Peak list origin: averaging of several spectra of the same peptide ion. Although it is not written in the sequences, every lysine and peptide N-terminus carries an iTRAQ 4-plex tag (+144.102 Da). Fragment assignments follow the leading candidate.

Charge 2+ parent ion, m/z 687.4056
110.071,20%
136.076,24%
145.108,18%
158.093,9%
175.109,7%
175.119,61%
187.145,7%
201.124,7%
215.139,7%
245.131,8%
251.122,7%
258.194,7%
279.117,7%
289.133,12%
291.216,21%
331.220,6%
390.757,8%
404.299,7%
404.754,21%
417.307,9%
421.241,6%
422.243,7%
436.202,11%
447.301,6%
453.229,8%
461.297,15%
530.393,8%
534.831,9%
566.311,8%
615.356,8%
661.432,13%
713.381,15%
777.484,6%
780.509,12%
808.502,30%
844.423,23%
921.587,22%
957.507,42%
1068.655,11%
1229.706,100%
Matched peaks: y1+ 175.12, y3+ 453.23, y4+ 566.31, y5+ 713.38, y6+ 844.42, y7+ 957.51, b1+ 417.31, b2+ 530.39, b3+ 661.43, b4+ 808.50, b4++ 404.75, b5+ 921.59, b5++ 461.30, b6+ 1068.66, b6++ 534.83, y1-NH3+ 158.09, y2-NH3+ 289.13, y3-NH3+ 436.20, a4+ 780.51, int. LM 245.13, int. MF-CO 251.12, int. MF 279.12, intact tag 145.11
Peptide call: KLMFIFMR
Assignment confidence: 99%
Alternative assignments: n/a
Modified residues: only the fixed ones
Monoisotopic mass: 1372.7967 Da
Bonds covered: 7 of 7
Residues whose order the peaks leave open: none

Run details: The analysed material came from Plasmodium falciparum. Fragmentation was done with HCD.